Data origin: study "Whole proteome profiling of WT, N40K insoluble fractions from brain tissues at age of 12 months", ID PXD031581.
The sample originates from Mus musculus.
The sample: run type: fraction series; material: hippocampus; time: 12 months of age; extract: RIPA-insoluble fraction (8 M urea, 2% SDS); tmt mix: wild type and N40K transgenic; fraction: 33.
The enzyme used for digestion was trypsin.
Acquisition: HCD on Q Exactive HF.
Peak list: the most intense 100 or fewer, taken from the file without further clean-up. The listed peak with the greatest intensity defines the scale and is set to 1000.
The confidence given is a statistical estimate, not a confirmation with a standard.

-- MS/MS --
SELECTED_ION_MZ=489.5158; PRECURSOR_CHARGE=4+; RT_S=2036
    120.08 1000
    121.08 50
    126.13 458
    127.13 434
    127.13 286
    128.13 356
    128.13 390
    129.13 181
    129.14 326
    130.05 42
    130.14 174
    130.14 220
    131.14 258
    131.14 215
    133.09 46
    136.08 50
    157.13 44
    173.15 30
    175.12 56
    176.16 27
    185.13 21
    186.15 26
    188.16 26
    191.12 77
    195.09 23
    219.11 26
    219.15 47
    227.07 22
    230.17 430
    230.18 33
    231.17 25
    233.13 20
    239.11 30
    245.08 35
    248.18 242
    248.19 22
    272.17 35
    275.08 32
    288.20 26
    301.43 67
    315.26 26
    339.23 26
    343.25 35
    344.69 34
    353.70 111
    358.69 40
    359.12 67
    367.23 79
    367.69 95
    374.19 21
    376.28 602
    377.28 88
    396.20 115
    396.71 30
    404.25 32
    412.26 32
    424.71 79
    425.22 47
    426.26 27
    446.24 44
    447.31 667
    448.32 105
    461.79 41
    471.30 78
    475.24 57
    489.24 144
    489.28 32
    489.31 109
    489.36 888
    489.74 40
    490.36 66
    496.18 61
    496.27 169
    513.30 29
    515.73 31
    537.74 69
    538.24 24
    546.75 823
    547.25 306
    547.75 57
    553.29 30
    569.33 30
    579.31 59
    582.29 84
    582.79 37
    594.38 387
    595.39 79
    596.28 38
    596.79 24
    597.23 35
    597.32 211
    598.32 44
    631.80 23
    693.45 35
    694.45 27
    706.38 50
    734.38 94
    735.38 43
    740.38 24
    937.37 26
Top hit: (tmt)-HETHGGEDVAVFAK(tmt)
Estimated probability: 99%
Elemental formula: C81[13C]8H137N21[15N]2O26
Monoisotopic mass: 1954.0314 Da
Precursor mass error: +1.4 ppm
Bonds covered: 12 of 13
Residues the ladder does not order: E7-D8
Fragment assignments:
376.28 y1+
447.31 y2+
594.38 y3+
693.45 y4+
367.23 b1+
496.27 b2+
597.32 b3+
734.38 b4+
367.69 b4++
396.20 b5++
424.71 b6++
546.75 b8++
596.28 b9++
631.80 b10++
579.31 b3-H2O+
358.69 b4-H2O++
537.74 b8-H2O++
339.23 a1+
569.33 a3+
706.38 a4+
191.12 int(FA-CO)
195.09 int(HG)
219.11 int(FA)
227.07 int(ED-H2O)
239.11 int(TH)
245.08 int(ED)
359.12 int(GGED)
120.08 F immonium
230.17 tag ion
126.13 tag reporter
127.13 tag reporter
127.13 tag reporter
128.13 tag reporter
128.13 tag reporter
129.13 tag reporter
129.14 tag reporter
130.14 tag reporter
130.14 tag reporter
131.14 tag reporter
131.14 tag reporter
121.08 F immonium M+1
231.17 tag ion M+1
377.28 y1+ M+1
396.71 b5++ M+1
425.22 b6++ M+1
448.32 y2+ M+1
538.24 b8-H2O++ M+1
547.25 b8++ M+1
547.75 b8++ M+2
595.39 y3+ M+1
596.79 b9++ M+1
598.32 b3+ M+1
694.45 y4+ M+1
735.38 b4+ M+1